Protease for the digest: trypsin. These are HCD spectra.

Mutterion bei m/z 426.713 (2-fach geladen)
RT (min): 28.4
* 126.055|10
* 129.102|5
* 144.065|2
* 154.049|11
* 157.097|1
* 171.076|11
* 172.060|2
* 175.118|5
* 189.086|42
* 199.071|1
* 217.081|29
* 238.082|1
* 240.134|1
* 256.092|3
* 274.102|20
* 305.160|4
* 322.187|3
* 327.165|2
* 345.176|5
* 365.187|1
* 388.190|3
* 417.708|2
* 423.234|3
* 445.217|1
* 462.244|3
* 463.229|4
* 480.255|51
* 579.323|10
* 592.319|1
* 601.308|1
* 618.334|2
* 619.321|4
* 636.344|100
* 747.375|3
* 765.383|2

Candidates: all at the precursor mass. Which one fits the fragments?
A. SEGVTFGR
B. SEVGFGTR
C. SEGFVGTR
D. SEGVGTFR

The answer is D. Count the b and y ions that match: 7 for A, 5 for B, 6 for C and 9 for D.

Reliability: high
Peaks accounted for: [(129.10, "int(GV-CO)"), (157.10, "int(GV)"), (175.12, "y1"), (189.09, "a2"), (199.07, "b2-H2O"), (217.08, "b2"), (256.09, "b3-H2O"), (274.10, "b3"), (305.16, "y2-NH3"), (322.19, "y2"), (417.71, "parent-H2O 2+"), (423.23, "y3"), (462.24, "y4-H2O"), (463.23, "y4-NH3"), (480.26, "y4"), (579.32, "y5"), (618.33, "y6-H2O"), (619.32, "y6-NH3"), (636.34, "y6"), (747.38, "y7-H2O"), (765.38, "y7")]